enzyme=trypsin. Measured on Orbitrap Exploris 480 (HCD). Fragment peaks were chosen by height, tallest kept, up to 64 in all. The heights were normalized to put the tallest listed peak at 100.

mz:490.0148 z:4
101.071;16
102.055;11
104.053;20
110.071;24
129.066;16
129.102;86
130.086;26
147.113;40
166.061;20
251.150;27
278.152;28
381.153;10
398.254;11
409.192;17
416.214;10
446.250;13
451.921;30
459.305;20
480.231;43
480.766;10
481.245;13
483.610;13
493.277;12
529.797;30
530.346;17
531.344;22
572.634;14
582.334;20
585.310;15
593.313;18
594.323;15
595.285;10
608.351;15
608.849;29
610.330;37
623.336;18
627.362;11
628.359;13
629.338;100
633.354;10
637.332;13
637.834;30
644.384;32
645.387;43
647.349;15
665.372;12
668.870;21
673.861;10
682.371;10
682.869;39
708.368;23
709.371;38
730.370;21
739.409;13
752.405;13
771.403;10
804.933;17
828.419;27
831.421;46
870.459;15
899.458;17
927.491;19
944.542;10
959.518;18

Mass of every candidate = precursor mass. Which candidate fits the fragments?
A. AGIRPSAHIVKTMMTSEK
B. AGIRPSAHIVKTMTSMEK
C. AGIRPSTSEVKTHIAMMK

C: AGIRPSTSEVKTHIAMMK.

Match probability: 99%
Peaks accounted for: 101.071 = a2, 102.055 = imm. E, 104.053 = imm. M, 110.071 = imm. H, 129.066 = b2, 129.102 = y1-H2O, 130.086 = y1-NH3, 147.113 = y1, 251.150 = internal HI, 278.152 = y2, 398.254 = b4, 409.192 = y3, 416.214 = y7++, 480.231 = y4, 493.277 = b14+++, 529.797 = y9++, 572.634 = y15+++, 582.334 = b6, 585.310 = y10-H2O++, 593.313 = y5, 594.323 = y10++, 610.330 = y16+++, 629.338 = y17+++, 637.834 = y11++, 665.372 = b7-H2O, 673.861 = b13-H2O++, 682.869 = b13++, 730.370 = y6, 739.409 = b14++, 752.405 = b8-H2O, 771.403 = y14-H2O++, 831.421 = y7, 899.458 = b9, 959.518 = y8